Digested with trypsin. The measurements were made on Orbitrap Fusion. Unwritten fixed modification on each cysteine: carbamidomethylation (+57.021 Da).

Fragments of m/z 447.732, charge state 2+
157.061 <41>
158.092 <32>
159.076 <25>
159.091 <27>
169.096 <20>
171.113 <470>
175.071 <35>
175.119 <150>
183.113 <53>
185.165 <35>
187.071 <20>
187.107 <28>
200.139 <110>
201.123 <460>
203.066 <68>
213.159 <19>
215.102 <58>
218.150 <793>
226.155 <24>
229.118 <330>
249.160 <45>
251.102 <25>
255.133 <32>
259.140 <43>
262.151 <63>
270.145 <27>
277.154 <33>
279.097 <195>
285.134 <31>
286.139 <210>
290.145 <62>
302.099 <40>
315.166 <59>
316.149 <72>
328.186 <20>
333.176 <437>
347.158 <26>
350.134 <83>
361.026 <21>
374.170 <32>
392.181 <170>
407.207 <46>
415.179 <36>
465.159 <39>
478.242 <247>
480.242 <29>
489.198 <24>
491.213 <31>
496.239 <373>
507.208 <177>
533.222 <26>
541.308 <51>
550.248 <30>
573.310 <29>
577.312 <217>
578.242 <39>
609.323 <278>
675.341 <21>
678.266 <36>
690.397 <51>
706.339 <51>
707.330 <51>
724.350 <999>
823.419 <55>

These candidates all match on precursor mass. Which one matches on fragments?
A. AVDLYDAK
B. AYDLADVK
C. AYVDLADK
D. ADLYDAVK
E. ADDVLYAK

Option A, AVDLYDAK. Per candidate, the matched b and y ions number 8 for A, 2 for B, 2 for C, 3 for D and 4 for E.

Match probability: 0.99
Marked peaks: 218.150 (y(2)+), 333.176 (y(3)+), 496.239 (y(4)+), 609.323 (y(5)+), 724.350 (y(6)+), 823.419 (y(7)+), 171.113 (b(2)+), 286.139 (b(3)+), 200.139 (y(2)-H2O+), 201.123 (y(2)-NH3+), 315.166 (y(3)-H2O+), 316.149 (y(3)-NH3+), 706.339 (y(6)-H2O+), 707.330 (y(6)-NH3+), 159.076 (DA-CO internal), 187.071 (DA internal), 187.107 (VD-CO internal), 215.102 (VD internal), 229.118 (DL internal), 249.160 (LY-CO internal), 251.102 (YD-CO internal), 277.154 (LY internal), 279.097 (YD internal), 328.186 (VDL internal), 350.134 (YDA internal), 392.181 (DLY internal), 507.208 (DLYD internal)
Probable second peptide in the scan: SDIVAMTR (2+, m/z 446.73): 175.119 (y(1)+), 203.066 (b(2)+), 407.207 (y(3)+), 478.242 (y(4)+), 577.312 (y(5)+), 690.397 (y(6)+)